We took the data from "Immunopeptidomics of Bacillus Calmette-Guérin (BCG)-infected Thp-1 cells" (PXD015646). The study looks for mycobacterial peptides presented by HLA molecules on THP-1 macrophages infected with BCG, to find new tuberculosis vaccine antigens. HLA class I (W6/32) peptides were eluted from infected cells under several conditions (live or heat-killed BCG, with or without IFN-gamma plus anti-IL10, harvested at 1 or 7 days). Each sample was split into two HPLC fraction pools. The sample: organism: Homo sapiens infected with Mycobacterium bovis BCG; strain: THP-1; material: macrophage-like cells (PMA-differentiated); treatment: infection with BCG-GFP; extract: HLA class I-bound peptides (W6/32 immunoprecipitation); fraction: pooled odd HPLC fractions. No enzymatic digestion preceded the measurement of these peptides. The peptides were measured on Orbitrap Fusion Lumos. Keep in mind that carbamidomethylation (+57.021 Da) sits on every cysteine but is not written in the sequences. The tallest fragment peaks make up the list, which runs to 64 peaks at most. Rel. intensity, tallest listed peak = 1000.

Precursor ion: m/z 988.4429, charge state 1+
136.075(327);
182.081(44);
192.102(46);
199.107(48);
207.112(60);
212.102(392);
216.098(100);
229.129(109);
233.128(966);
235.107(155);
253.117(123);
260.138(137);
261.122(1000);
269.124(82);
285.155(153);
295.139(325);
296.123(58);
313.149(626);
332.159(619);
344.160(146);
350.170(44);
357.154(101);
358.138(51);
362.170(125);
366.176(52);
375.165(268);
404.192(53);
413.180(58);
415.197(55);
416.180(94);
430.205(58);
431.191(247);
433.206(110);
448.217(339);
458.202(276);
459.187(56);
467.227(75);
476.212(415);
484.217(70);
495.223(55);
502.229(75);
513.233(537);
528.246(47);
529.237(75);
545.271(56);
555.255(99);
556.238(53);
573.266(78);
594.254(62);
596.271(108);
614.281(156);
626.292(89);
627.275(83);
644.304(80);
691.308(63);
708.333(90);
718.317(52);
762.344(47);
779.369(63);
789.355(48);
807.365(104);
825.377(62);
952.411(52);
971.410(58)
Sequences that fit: {"YPNTPYAY": "almost certain"}
Molecular formula: C48H61N9O14 | Mass error: +1.8 ppm | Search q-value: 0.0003 | From protein: DNA repair nuclease/redox regulator APEX1 (APEX1, P27695) | Position in protein: 257-264 | Measured neutral mass: 987.436 Da
Marked peaks: imm Y (136.075) | y1 (182.081) | internal TP (199.107) | internal PN (212.102) | internal NT (216.098) | a2 (233.128) | y2-H2O (235.107) | y2 (253.117) | b2 (261.122) | internal PNT-H2O (295.139) | internal PNT (313.149) | internal PYA (332.159) | internal TPY-H2O (344.160) | internal TPY (362.170) | b3 (375.165) | y3 (416.180) | internal TPYA (433.206) | a4 (448.217) | b4-H2O (458.202) | b4-NH3 (459.187) | b4 (476.212) | y4-H2O (495.223) | y4 (513.233) | a5 (545.271) | b5-H2O (555.255) | b5-NH3 (556.238) | b5 (573.266) | y5-H2O (596.271) | y5 (614.281) | internal PNTPYA (644.304) | b6-H2O (718.317) | a7 (779.369) | b7-H2O (789.355) | b7 (807.365) | y7 (825.377) | precursor-NH3 (971.410)